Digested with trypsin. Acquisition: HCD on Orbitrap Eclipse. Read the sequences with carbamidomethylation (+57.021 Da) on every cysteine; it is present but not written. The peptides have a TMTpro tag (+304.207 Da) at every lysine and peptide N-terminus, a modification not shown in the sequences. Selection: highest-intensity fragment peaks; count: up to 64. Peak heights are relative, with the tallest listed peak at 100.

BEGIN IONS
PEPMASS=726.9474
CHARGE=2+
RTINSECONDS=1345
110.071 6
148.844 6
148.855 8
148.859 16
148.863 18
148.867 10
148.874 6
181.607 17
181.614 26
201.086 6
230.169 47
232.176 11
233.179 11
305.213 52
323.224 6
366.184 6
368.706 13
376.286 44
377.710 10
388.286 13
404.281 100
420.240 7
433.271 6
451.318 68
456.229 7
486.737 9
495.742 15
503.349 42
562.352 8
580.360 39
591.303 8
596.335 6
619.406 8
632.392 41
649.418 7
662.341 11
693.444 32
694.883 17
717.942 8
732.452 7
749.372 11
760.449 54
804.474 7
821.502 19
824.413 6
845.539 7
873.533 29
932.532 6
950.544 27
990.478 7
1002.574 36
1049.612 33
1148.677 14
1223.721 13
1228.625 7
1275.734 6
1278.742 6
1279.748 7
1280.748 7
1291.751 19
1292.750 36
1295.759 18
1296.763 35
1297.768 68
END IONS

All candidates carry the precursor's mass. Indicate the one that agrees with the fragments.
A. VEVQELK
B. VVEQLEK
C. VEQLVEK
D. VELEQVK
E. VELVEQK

VVEQLEK, candidate B. b and y ions with a match: 8 for A, 12 for B, 6 for C, 4 for D and 4 for E.

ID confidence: almost certain
Marked peaks: 451.318 is y1 | 580.360 is y2 | 693.444 is y3 | 821.502 is y4 | 950.544 is y5 | 1049.612 is y6 | 404.281 is b1 | 503.349 is b2 | 632.392 is b3 | 760.449 is b4 | 873.533 is b5 | 1002.574 is b6 | 562.352 is y2-H2O | 804.474 is y4-NH3 | 932.532 is y5-H2O | 376.286 is a1 | 732.452 is a4 | 845.539 is a5 | 717.942 is precursor-H2O++ | 305.213 is whole tag